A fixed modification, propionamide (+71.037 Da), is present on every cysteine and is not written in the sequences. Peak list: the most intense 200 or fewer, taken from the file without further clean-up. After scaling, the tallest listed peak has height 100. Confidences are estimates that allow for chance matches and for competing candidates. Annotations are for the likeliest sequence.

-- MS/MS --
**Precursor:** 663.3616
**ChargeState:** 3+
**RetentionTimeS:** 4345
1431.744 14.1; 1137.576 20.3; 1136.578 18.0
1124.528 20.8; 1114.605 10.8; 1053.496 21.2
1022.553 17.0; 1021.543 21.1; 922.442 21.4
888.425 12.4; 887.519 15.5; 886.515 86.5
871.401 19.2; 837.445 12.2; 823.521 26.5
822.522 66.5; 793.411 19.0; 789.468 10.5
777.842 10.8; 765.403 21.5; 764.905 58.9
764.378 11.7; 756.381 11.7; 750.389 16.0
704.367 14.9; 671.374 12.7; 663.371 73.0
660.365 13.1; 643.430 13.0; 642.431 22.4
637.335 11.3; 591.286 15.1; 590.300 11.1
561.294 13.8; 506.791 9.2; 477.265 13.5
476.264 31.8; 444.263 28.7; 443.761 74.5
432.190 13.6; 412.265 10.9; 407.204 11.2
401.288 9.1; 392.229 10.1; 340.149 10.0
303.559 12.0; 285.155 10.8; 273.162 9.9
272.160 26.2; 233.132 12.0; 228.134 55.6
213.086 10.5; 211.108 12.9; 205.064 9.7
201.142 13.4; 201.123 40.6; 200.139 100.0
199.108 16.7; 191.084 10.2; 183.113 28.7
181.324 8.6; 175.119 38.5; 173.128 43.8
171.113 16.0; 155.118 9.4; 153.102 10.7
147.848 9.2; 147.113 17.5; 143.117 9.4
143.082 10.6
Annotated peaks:
m/z 175.119: y1+ +R
m/z 401.288: y3+ +LI
m/z 642.431: y5+ +LQ
m/z 789.468: y6+ +M[+15.9949]
m/z 886.515: y7+ +P
m/z 443.761: y7++
m/z 228.134: b2+ +NL
m/z 285.155: b3+ +G
m/z 432.190: b4+ +M[+15.9949]
m/z 888.425: b10+
m/z 822.522: y7-CH4SO+
m/z 211.108: b2-NH3+
m/z 871.401: b10-NH3+
m/z 200.139: a2+
m/z 272.160: internal TGI
m/z 201.142: a2+ isotope
m/z 273.162: internal TGI isotope
m/z 444.263: y7++ isotope
m/z 643.430: y5+ isotope
m/z 823.521: y7-CH4SO+ isotope
m/z 887.519: y7+ isotope
Candidate peptides:
1. NLGM[+15.9949]IAGGTGITPM[+15.9949]LQLIR, 0.99
Elemental formula: C85H150N24O26S2
Error: +1.8 ppm
Bond coverage: 9 of 18
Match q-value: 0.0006
Protein match: NADH-cytochrome b5 reductase 1 (CYB5R1, Q3MHW9)
Protein positions: 178-196
Observed mass: 1987.063 Da
Order not shown by the fragments: N1-L2, I5-G10, I11-T12, L15-Q16

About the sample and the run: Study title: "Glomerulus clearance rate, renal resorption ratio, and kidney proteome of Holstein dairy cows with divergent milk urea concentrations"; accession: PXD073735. This one is from Bos taurus. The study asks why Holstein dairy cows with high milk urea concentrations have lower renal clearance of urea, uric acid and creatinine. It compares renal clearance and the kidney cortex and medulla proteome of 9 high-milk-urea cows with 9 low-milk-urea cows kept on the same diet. The sample: strain: German Holstein; material: kidney cortex and medulla; medium: total mixed ration, 15% crude protein. Enzyme: trypsin. These spectra were measured on Q Exactive HF.